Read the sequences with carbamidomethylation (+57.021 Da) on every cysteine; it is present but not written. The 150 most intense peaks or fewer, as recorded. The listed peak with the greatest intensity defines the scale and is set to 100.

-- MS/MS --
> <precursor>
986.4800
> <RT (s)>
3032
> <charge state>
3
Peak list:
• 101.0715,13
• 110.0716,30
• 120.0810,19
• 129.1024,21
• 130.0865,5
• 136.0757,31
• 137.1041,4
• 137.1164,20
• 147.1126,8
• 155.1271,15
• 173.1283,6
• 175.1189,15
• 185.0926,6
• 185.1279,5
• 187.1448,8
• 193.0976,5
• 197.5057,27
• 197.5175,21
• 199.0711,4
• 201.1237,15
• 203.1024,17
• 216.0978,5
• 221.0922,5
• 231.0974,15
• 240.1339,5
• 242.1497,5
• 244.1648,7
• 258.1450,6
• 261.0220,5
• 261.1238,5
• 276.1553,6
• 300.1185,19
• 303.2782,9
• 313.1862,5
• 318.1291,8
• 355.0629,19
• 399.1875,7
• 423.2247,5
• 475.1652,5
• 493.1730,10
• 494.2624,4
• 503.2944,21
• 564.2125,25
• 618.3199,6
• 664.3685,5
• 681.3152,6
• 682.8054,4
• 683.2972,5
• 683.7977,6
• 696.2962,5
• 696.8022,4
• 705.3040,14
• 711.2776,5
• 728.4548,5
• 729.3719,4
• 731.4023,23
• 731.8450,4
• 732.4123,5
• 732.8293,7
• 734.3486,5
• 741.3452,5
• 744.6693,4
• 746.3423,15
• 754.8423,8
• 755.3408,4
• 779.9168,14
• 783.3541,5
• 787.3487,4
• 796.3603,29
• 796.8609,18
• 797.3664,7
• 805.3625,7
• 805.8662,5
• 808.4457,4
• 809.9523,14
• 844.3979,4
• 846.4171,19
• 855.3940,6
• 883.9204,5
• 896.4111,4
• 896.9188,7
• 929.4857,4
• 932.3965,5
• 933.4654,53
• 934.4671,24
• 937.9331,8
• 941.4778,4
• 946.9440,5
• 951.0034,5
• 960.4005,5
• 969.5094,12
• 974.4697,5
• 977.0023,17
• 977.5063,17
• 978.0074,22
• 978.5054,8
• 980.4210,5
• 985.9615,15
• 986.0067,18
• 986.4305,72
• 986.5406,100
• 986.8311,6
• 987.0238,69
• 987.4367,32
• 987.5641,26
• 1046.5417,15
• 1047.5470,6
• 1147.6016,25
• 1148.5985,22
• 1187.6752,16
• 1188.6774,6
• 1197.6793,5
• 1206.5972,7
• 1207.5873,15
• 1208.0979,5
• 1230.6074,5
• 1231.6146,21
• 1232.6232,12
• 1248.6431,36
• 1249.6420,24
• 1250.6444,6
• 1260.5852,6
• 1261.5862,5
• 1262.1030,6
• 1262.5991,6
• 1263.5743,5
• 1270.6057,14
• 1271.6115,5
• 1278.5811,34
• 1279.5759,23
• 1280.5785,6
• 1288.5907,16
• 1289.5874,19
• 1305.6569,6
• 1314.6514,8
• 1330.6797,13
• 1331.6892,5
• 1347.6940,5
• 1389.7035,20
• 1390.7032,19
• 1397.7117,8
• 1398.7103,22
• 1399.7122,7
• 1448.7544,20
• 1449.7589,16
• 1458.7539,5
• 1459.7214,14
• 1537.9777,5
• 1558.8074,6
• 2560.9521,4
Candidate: TESVQYDHPNHTVTVTTISDLDLSGAR isolated at M+1
Estimated probability: 0.90
Modified residues: none
Explained intensity: 39%
Cleavages seen: 17 of 26
Source protein: Nucleolar protein 12 (NOL12, Q9UGY1)
Taxon: Homo sapiens
Neutral mass: 2956.418 Da (M+1 peak)
Fragment assignments:
175.1189  y1+
503.2944  y5+
618.3199  y6+
731.4023  y7+
846.4171  y8+
933.4654  y9+
1046.5417  y10+
1147.6016  y11+
1248.6431  y12+
1347.6940  y13+
1448.7544  y14+
1206.5972  y22++
1270.6057  y23++
231.0974  b2+
318.1291  b3+
960.4005  b8+
705.3040  b12++
754.8423  b13++
805.3625  b14++
1231.6146  y12-NH3+
1330.6797  y13-NH3+
941.4778  y18-H2O++
1262.1030  y23-NH3++
300.1185  b3-H2O+
399.1875  b4-H2O+
696.2962  b12-H2O++
796.3603  b14-H2O++
896.4111  b16-H2O++
896.9188  b16-NH3++
946.9440  b17-H2O++
203.1024  a2+
173.1283  int(TV-CO)
201.1237  int(TV)
216.0978  int(SGA)
240.1339  int(LSG-H2O)
258.1450  int(LSG)
101.0715  immonium Q
110.0716  immonium H
136.0757  immonium Y
696.8022  b12-H2O++ iso1
732.4123  y7+ iso1
755.3408  b13++ iso1
796.8609  b14-H2O++ iso1
797.3664  b14-H2O++ iso2
805.8662  b14++ iso1
934.4671  y9+ iso1
1047.5470  y10+ iso1
1148.5985  y11+ iso1
1232.6232  y12-NH3+ iso1
1249.6420  y12+ iso1
1250.6444  y12+ iso2
1262.5991  y23-NH3++ iso1
1331.6892  y13-NH3+ iso1
1449.7589  y14+ iso1

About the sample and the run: Sample from Homo sapiens. Sample conditions: strain: HEK293; material: cells; extract: total proteome; method: SILAC labelling; fraction: 10. Protease for the digest: trypsin. Dissociation method: HCD.